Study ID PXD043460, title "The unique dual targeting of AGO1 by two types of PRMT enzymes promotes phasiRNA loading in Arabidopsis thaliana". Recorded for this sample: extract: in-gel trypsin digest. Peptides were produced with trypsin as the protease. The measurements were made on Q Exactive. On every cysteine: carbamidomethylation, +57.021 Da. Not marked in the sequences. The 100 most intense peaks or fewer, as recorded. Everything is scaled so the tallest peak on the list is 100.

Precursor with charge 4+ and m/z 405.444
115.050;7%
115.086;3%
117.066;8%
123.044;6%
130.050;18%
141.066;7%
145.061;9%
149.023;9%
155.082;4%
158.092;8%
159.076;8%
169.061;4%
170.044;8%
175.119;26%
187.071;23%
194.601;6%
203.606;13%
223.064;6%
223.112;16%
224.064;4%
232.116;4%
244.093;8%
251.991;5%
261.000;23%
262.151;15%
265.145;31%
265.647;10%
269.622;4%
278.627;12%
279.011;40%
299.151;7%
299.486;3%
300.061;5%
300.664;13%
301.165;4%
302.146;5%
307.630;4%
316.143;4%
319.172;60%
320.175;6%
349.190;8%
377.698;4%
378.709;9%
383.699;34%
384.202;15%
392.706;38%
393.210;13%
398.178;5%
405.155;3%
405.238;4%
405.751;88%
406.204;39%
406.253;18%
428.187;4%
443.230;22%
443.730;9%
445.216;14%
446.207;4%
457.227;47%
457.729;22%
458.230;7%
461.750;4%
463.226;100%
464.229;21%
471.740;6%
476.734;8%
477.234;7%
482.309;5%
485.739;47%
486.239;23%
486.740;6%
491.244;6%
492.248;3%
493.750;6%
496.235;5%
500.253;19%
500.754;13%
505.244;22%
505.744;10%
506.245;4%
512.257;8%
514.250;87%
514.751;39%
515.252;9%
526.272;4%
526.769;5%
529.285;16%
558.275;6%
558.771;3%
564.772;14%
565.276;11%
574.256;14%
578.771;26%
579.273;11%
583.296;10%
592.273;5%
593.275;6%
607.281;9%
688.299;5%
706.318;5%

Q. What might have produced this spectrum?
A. RRTDAPSEGGEGSGSR [99%]

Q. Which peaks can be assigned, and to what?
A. 115.050 = int. GG, 117.066 = int. GS-CO, 145.061 = int. GS, 158.092 = y1-NH3, 159.076 = int. DA-CO, 175.119 = y1, 187.071 = int. DA, 194.601 = y4-H2O++, 203.606 = y4++, 223.112 = y5-H2O++, 232.116 = y5++, 244.093 = int. EGG, 262.151 = y2, 265.145 = b4++, 265.647 = b4++ M+1, 300.664 = b5++, 301.165 = y3-H2O, 302.146 = y3-NH3, 316.143 = y7-H2O++, 319.172 = y3, 320.175 = y3 M+1, 349.190 = b6++, 383.699 = b7-H2O++, 384.202 = b7-H2O++ M+1, 392.706 = b7++, 393.210 = b7++ M+1, 445.216 = y5-H2O, 457.227 = b8++, 457.729 = b8++ M+1, 458.230 = b8++ M+2, 463.226 = y5, 464.229 = y5 M+1, 476.734 = b9-H2O++, 477.234 = b9-H2O++ M+1, 485.739 = b9++, 486.239 = b9++ M+1, 486.740 = b9++ M+2, 505.244 = b10-H2O++, 505.744 = b10-H2O++ M+1, 506.245 = b10-H2O++ M+2, 512.257 = b4-NH3, 514.250 = b10++, 514.751 = b10++ M+1, 515.252 = b10++ M+2, 529.285 = b4, 574.256 = y6-H2O, 578.771 = b11++, 579.273 = b11++ M+1, 583.296 = b5-NH3, 592.273 = y6, 607.281 = b12++, 688.299 = y8-H2O, 706.318 = y8

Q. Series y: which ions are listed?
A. y1, y2, y3, y4, y5, y6 and y8.